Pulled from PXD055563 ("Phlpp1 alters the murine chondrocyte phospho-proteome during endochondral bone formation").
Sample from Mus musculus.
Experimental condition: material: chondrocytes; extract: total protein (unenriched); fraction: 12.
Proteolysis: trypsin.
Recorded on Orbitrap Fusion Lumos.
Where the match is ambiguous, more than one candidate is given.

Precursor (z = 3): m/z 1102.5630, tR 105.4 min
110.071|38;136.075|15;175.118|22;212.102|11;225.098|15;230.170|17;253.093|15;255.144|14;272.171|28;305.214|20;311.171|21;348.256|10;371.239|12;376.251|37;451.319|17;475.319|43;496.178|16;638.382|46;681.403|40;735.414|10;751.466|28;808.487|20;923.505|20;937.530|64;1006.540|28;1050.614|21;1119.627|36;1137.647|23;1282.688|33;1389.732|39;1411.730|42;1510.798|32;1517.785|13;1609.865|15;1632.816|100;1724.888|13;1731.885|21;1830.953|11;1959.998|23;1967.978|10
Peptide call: [TMTpro]-AVYLGELSHDQDVVEYIM[Oxidation]NQPNVVPR
Est. probability: 99%
PTMs: a TMTpro tag on the N-terminus and oxidation on M18
Chemical formula: C140[13C]7H230N36[15N]2O46S
Mass error: -1.5 ppm
Explained intensity: 96%
Bonds covered: 19 of 25
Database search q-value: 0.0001
Protein: UDP-glucose:glycoprotein glucosyltransferase 1 (Uggt1, Q6P5E4)
Residues: 669-694
Labelled peaks:
b12+ 1632.816
b6+ 937.530
b3+ 638.382
b2+ 475.319
y12-CH4SO+ 1411.730
y6+ 681.403
b10+ 1389.732
imm. H 110.071
b1+ 376.251
b8-H2O+ 1119.627
y11-CH4SO+ 1282.688
y13-CH4SO+ 1510.798
y9-CH4SO+ 1006.540
b4+ 751.466
y2+ 272.171
b15+ 1959.998
b8+ 1137.647
y1+ 175.118
b13+ 1731.885
int(PNV) 311.171
b7+ 1050.614
y8+ 923.505
b5+ 808.487
whole tag 305.214
int(HDQD) 496.178
y14-CH4SO+ 1609.865
int(SH) 225.098
imm. Y 136.075
int(HD) 253.093
y2-NH3+ 255.144
b11+ 1517.785
y15-CH4SO+ 1724.888
y3+ 371.239
b14+ 1830.953
int(PN) 212.102
y17-CH4SO+ 1967.978
a1+ 348.256